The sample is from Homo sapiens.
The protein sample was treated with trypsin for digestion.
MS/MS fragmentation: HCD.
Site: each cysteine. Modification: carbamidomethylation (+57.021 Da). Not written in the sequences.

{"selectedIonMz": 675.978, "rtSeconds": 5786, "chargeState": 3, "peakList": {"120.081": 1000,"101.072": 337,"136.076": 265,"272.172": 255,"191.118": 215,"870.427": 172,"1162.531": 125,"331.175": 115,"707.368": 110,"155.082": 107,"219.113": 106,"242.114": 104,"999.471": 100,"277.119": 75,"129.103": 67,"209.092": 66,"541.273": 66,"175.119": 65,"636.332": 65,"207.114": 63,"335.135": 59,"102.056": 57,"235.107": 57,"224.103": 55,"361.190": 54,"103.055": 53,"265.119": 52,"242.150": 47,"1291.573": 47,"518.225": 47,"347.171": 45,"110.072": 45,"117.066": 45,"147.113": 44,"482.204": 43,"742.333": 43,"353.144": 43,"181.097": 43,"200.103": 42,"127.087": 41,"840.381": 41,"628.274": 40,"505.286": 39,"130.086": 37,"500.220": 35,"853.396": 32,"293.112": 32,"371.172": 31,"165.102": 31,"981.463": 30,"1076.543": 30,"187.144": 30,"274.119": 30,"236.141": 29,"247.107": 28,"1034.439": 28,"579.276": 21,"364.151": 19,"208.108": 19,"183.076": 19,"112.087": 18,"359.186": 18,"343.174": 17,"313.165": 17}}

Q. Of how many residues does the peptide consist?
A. Residues: 16.

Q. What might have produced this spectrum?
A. FAQPGSFEYEYAM(+15.99)RWK
How sure: high, 95%
Alternative assignments: n/a

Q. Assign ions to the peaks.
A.
y_1 147.113
y_4 636.332
y_5 707.368
y_6 870.427
y_7 999.471
y_8 1162.531
y_9 1291.573
y_13 2+ 840.381
b_2 219.113
b_3 347.171
y_1-H2O 129.103
y_1-NH3 130.086
y_6-NH3 853.396
y_7-H2O 981.463
a_2 191.118
int. PG-CO 127.087
int. PG 155.082
int. AQ 200.103
int. SF-CO 207.114
int. PGS-H2O 224.103
int. SF 235.107
int. PGS 242.114
int. EY-CO 265.119
int. FE 277.119
int. EY 293.112
int. SFE 364.151
int. PGSFE 518.225
Imm-Q 101.072
Imm-E 102.056
Imm-R-NH3 112.087
Imm-F 120.081
Imm-Y 136.076

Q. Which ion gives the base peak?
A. Identity of m/z 120.081: Imm-F - the immonium ion of phenylalanine.

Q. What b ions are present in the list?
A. b2 and b3.

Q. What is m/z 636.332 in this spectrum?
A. For m/z 636.332, the assignment is y_4: the last 4 residues (MRWK), charge 1+.